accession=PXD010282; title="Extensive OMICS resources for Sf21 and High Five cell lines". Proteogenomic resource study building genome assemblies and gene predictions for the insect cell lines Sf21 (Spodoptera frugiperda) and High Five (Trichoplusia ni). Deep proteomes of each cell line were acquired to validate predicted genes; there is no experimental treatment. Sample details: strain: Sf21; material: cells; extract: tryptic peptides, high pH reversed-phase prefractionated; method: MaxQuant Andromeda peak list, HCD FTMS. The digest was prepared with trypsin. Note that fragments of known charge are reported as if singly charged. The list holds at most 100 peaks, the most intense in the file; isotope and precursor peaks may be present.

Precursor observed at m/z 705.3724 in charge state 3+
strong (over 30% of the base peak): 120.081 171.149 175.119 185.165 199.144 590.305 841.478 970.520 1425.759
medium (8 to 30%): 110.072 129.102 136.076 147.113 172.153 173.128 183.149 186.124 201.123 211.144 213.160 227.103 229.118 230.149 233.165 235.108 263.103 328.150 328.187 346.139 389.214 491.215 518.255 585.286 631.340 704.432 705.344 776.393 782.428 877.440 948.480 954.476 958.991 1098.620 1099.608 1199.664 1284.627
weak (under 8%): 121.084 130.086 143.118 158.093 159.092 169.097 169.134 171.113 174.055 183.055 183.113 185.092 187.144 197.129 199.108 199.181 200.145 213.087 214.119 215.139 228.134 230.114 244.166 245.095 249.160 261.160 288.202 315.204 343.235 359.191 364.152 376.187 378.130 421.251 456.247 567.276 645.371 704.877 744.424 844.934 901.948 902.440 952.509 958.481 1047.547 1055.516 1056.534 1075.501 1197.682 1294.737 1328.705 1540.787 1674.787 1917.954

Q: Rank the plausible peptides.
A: VVLDFDPETKEPLIEVDR 0.99

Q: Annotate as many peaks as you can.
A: 175.119 is y1, 389.214 is y3, 518.255 is y4, 631.340 is y5, 744.424 is y6, 841.478 is y7, 970.520 is y8, 1098.620 is y9, 1199.664 is y10, 1328.705 is y11, 1425.759 is y12, 1540.787 is y13, 901.948 is y15^2, 958.481 is y16^2, 199.144 is b2, 158.093 is y1-NH3, 952.509 is y8-H2O, 171.149 is a2, 183.149 is PL-CO internal, 185.092 is DP-CO internal, 185.165 is VL-CO internal, 199.108 is PE-CO internal, 201.123 is LD-CO internal, 211.144 is PL internal, 213.087 is DP internal, 213.160 is VL internal, 227.103 is PE internal, 229.118 is LD internal, 230.149 is TK internal, 235.108 is DF-CO internal, 263.103 is DF internal, 328.150 is PET internal, 328.187 is VLD internal, 359.191 is ETK internal, 376.187 is LDF internal, 378.130 is DFD internal, 456.247 is PETK internal, 491.215 is LDFD internal, 585.286 is PETKE internal, 120.081 is Imm-F, 121.084 is Imm-F isotope, 172.153 is a2 isotope, 200.145 is b2 isotope, 902.440 is y15^2 isotope, 958.991 is y16^2 isotope, 1099.608 is y9 isotope